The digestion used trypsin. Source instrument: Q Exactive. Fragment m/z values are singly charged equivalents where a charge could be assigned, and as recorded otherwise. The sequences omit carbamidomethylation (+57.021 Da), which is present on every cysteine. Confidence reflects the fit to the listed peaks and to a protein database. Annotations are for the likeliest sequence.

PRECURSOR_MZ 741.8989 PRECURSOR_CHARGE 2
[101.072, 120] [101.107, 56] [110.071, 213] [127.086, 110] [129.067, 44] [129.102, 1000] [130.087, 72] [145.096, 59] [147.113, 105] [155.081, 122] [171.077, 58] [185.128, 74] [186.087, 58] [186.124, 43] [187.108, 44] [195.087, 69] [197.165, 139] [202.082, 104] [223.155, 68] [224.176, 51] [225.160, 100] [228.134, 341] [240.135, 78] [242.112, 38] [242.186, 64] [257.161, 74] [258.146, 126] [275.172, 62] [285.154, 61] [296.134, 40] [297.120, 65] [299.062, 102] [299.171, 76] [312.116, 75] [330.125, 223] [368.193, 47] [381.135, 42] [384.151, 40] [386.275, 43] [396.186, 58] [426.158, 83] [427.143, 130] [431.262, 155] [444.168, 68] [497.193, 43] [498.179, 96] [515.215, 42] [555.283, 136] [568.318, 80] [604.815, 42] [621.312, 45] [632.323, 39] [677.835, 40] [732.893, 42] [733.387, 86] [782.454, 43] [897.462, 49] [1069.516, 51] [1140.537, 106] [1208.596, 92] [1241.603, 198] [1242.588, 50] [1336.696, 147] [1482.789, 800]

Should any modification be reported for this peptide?
None to report.

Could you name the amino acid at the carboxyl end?
Lysine (K)

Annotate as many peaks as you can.
y1 = 147.113, y2 = 275.172, y4 = 431.262, y5 = 568.318, y7 = 782.454, y8 = 897.462, y10 = 1069.516, y12 = 1241.603, y12 2+ = 621.312, b2 = 242.186, b11 2+ = 555.283, b12 2+ = 604.815, b13 = 1336.696, y1-H2O = 129.102, y1-NH3 = 130.087, y2-H2O = 257.161, y2-NH3 = 258.146, b2-H2O = 224.176, b2-NH3 = 225.160, a1 = 101.107, p-H2O 2+ = 732.893, p-NH3 2+ = 733.387, p = 1482.789, internal-GVQ = 285.154, internal-THG = 296.134, Imm-Q = 101.072, Imm-H = 110.071

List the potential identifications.
KLTAGDDLTHGVQK
Confidence in the match: 99%

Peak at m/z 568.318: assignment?
Identity of m/z 568.318: y5 - the last 5 residues (HGVQK), charge 1+.

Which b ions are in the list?
b2, b11, b12 and b13.